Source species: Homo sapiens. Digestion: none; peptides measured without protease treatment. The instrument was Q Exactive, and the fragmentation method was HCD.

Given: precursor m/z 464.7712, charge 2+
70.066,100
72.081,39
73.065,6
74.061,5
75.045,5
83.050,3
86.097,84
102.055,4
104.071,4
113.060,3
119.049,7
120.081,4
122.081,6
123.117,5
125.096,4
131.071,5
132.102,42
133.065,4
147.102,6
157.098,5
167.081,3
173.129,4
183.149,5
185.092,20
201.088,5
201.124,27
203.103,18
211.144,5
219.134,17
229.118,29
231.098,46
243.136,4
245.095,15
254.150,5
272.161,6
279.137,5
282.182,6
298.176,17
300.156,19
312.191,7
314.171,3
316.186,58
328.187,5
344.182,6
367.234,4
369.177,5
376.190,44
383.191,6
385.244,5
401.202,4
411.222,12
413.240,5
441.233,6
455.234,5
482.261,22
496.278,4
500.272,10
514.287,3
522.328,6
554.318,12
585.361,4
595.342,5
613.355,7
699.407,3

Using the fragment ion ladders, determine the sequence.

Precursor m/z 464.7712, charge 2+, neutral mass 927.528 Da.

y ladder, read from the C-terminal end, beginning with water plus a proton (19.018):
y1 132.102: +113.084 = L/I
y2 219.134: +87.032 = S
y3 316.186: +97.052 = P
The whole peptide (MH+) lies 612.35 above the last y ion, matching a stretch of undetermined residues

From a start of one proton (1.007), the b ions read from the N-terminal end:
b2 229.118: +228.111 = maybe D + L/I, or E + V, or M + P; order not shown
b3 300.156: +71.038 = A
b4 413.240: +113.084 = L/I
b5 500.272: +87.032 = S
b6 613.355: +113.083 = L/I
Between the last b ion and the whole peptide (MH+ - H2O): 297.17 = a stretch of undetermined residues

So far the sequence reads (228.111 Da)ALSLPSL, with masses in place of the unread parts. L is written for L/I.

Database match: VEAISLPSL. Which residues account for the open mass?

VE accounts for the 228.111 gap (calc. 228.111).
Whole peptide: calculated 927.528 Da, measured 927.528.

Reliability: almost certain, 99%
Peaks accounted for: immonium P (70.066), immonium L/I (86.097), y3 (316.186), y1 (132.102), immonium V (72.081), b2 (229.118), a2 (201.124), b5-H2O (482.261), int PS (185.092), b3 (300.156), y3-H2O (298.176), y2 (219.134), b5 (500.272), b6 (613.355), a3 (272.161), int EA (201.088), int PS-CO (157.098), int LP-CO (183.149), b4 (413.240), a4 (385.244), b6-H2O (595.342), int LP (211.144), immonium E (102.055), int EAIS (401.202), a6 (585.361), int PS-H2O (167.081), int EAI (314.171)
Probably mixed in: TEIPLPM[Oxidation]L (2+, m/z 465.25): b2 (231.098), y2 (279.137), b3 (344.182), y3 (376.190), b4 (441.233), b5 (554.318), y6 (699.407)